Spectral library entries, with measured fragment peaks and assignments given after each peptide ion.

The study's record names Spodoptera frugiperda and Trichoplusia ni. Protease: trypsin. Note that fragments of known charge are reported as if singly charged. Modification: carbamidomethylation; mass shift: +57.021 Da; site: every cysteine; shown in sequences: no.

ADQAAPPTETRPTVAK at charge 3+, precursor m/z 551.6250
1196.664 Th / 1000 "y11"
1099.612 Th / 358 "y10"
1267.700 Th / 120 "y12"
1101.547 Th / 80
315.130 Th / 72 "b3"
1448.785 Th / 60 "y14-H2O"
1068.571 Th / 51
1178.646 Th / 51 "y11-H2O"
1050.560 Th / 38
187.072 Th / 35 "b2"
1002.553 Th / 34 "y9"
386.167 Th / 34 "b4"
1338.737 Th / 28 "y13"
244.093 Th / 21 "internal DQ"
620.268 Th / 20
141.102 Th / 20 "internal AP-CO"
772.480 Th / 18
297.118 Th / 16 "b3-H2O"
457.202 Th / 16 "b5"
274.186 Th / 16
159.076 Th / 15 "a2"
141.065 Th / 14
271.139 Th / 14 "internal QAA"
204.097 Th / 14
169.096 Th / 13 "internal AP"
147.112 Th / 12 "y1"
129.102 Th / 12 "y1-H2O"
298.103 Th / 11 "b3-NH3"
341.143 Th / 11
501.784 Th / 10 "y9++"
Probability correct: 99%

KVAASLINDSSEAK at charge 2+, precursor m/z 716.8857
1205.605 Th / 1000 "y12"
260.198 Th / 766
457.247 Th / 750
357.177 Th / 741
129.103 Th / 599 "y1-H2O"
1063.526 Th / 406 "y10"
343.160 Th / 387 "internal IND"
863.412 Th / 368 "y8"
429.252 Th / 366
286.140 Th / 359
456.245 Th / 349 "internal LIND"
1304.669 Th / 294 "y13"
1134.561 Th / 288 "y11"
570.337 Th / 251
428.249 Th / 245 "internal SLIN"
431.306 Th / 230
750.331 Th / 223 "y7"
329.183 Th / 185 "y3-H2O"
976.491 Th / 180 "y9"
542.343 Th / 169
360.269 Th / 137
147.113 Th / 136 "y1"
430.302 Th / 126
218.150 Th / 106 "y2"
521.258 Th / 98 "y5"
698.436 Th / 93
525.310 Th / 91
471.262 Th / 88
183.149 Th / 87
359.266 Th / 86
399.225 Th / 81
228.171 Th / 52 "b2"
284.197 Th / 51
155.118 Th / 49
603.351 Th / 48
412.228 Th / 46
244.093 Th / 45
546.335 Th / 45
569.332 Th / 45
242.186 Th / 45
171.113 Th / 41
216.098 Th / 38
439.234 Th / 37
636.288 Th / 36 "y6"
434.226 Th / 33 "y4"
426.244 Th / 32
129.093 Th / 31
315.166 Th / 30
683.436 Th / 29 "b7"
299.206 Th / 28 "b3"
541.335 Th / 27
335.351 Th / 27
1094.504 Th / 27
325.189 Th / 26
1286.658 Th / 26 "b13"
481.286 Th / 26
301.765 Th / 24
130.086 Th / 22 "y1-NH3"
215.160 Th / 22
172.067 Th / 22
178.673 Th / 21
169.098 Th / 21
146.561 Th / 20
126.883 Th / 15
Probability correct: 99%

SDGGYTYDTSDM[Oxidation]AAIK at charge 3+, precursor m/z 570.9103
925.493 Th / 1000
136.076 Th / 592 "imm Y"
751.363 Th / 313 "y7"
828.447 Th / 261
147.397 Th / 190
178.211 Th / 98
203.066 Th / 97 "b2"
852.411 Th / 96 "y8"
147.113 Th / 81 "y1"
967.451 Th / 78 "y9"
664.329 Th / 76 "y6"
788.418 Th / 75 "y8-CH4SO"
549.304 Th / 72 "y5"
265.117 Th / 71 "internal YT"
279.097 Th / 70 "internal YD"
221.129 Th / 70
949.415 Th / 68 "y9-H2O"
402.272 Th / 61 "y4"
414.725 Th / 60
189.087 Th / 59 "internal TS"
147.390 Th / 54
237.123 Th / 52 "internal YT-CO"
531.839 Th / 52
129.103 Th / 52 "y1-H2O"
175.072 Th / 48 "a2"
802.637 Th / 47
130.086 Th / 44 "y1-NH3"
240.114 Th / 43
273.057 Th / 41
130.381 Th / 36
121.482 Th / 29
Probability correct: 99%

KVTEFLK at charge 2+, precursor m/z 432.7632
637.357 Th / 1000 "y5"
129.102 Th / 950 "y1-H2O"
736.425 Th / 869 "y6"
120.081 Th / 722 "imm F"
233.165 Th / 652
603.313 Th / 564
378.166 Th / 430 "internal TEF"
390.198 Th / 419
319.161 Th / 389
147.113 Th / 380 "y1"
362.025 Th / 323
847.495 Th / 310
204.135 Th / 270
864.521 Th / 268 "prec"
130.087 Th / 264 "y1-NH3"
260.197 Th / 260 "y2"
407.266 Th / 249 "y3"
663.352 Th / 219
183.150 Th / 216
231.097 Th / 214
173.129 Th / 191
214.119 Th / 125
536.308 Th / 121 "y4"
261.160 Th / 120
186.124 Th / 118
201.124 Th / 117
477.236 Th / 113 "internal VTEF"
361.027 Th / 110
372.189 Th / 99
312.155 Th / 96 "internal VTE-H2O"
330.166 Th / 94 "internal VTE"
718.420 Th / 85 "b6"
441.237 Th / 84 "b4-NH3"
489.268 Th / 81
588.307 Th / 80 "b5-NH3"
463.241 Th / 74
716.395 Th / 69
458.262 Th / 69 "b4"
491.251 Th / 68 "internal TEFL"
375.202 Th / 67
586.286 Th / 66
211.144 Th / 61 "b2-NH3"
228.170 Th / 55 "b2"
585.298 Th / 55
746.403 Th / 54
360.029 Th / 52
577.333 Th / 51
175.119 Th / 50
285.154 Th / 49
662.343 Th / 49
301.151 Th / 48
210.160 Th / 48 "b2-H2O"
587.304 Th / 46
210.950 Th / 45
690.419 Th / 43 "a6"
449.241 Th / 41
200.176 Th / 40 "a2"
462.232 Th / 38
277.119 Th / 37
183.113 Th / 35
575.317 Th / 34
242.186 Th / 34 "y2-H2O"
178.211 Th / 34
228.134 Th / 33
231.149 Th / 21
303.177 Th / 20
572.310 Th / 20
560.308 Th / 19
197.165 Th / 19
635.359 Th / 19
701.396 Th / 18
120.071 Th / 17
208.953 Th / 17
673.392 Th / 17
590.321 Th / 17
562.319 Th / 16
203.102 Th / 16
136.076 Th / 15
473.238 Th / 15
130.077 Th / 14
185.129 Th / 14
518.294 Th / 14 "y4-H2O"
700.394 Th / 13
169.052 Th / 12
141.103 Th / 12
167.056 Th / 10
Probability correct: 99%